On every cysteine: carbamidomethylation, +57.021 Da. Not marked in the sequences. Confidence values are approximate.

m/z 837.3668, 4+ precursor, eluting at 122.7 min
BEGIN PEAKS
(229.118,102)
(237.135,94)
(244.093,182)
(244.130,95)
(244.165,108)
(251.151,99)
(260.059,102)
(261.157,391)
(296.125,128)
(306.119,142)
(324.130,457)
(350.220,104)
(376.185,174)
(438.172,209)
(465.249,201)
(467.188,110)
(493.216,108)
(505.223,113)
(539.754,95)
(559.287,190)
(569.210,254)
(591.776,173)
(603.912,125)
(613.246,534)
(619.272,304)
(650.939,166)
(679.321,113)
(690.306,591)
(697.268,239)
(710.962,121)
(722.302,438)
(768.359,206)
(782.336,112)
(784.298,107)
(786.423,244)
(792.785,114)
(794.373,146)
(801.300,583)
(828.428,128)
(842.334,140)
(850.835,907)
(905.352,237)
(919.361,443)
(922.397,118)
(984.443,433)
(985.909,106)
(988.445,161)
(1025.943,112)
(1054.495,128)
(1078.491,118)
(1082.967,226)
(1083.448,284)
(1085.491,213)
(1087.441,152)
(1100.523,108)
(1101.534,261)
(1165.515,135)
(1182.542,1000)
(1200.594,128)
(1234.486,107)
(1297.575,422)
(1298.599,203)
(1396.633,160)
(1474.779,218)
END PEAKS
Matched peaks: 261.16 [y2], 376.19 [y3], 505.22 [y4], 619.27 [y5], 690.31 [y6], 984.44 [y8], 1085.49 [y9], 1182.54 [y10], 591.78 [y10++], 1297.58 [y11], 1396.63 [y12], 988.45 [y17++], 324.13 [b3], 438.17 [b4], 569.21 [b5], 697.27 [b6], 784.30 [b7], 1234.49 [b11], 801.30 [b14++], 850.84 [b15++], 919.36 [b16++], 613.25 [b16+++], 650.94 [b17+++], 1082.97 [b19++], 722.30 [b19+++], 244.13 [y2-NH3], 1165.52 [y10-NH3], 306.12 [b3-H2O], 792.79 [b14-NH3++], 842.33 [b15-NH3++], 237.14 [int VH], 244.09 [int EN], 251.15 [int HL], 350.22 [int VHL], 465.25 [int DVHL], 467.19 [int HDDV]
Interpretation: GHENMQSSTDFHDDVHLVDPTFFANEDNK
Match probability: 99%
Calculated monoisotopic mass: 3345.4269 Da
Precursor mass error: +3.3 ppm
Share of listed intensity explained: 71%
Cleavages seen: 20 of 28
Neutral mass: 3345.438 Da

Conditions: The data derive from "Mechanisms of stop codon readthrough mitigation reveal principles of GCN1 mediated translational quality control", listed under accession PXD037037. The study's record names Caenorhabditis elegans and Homo sapiens. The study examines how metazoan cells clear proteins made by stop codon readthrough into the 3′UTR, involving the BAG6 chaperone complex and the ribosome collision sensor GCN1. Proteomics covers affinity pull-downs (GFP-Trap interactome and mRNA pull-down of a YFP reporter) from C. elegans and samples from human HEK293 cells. Digestion: trypsin. For these measurements the instrument was Q Exactive HF and fragmentation was done by HCD.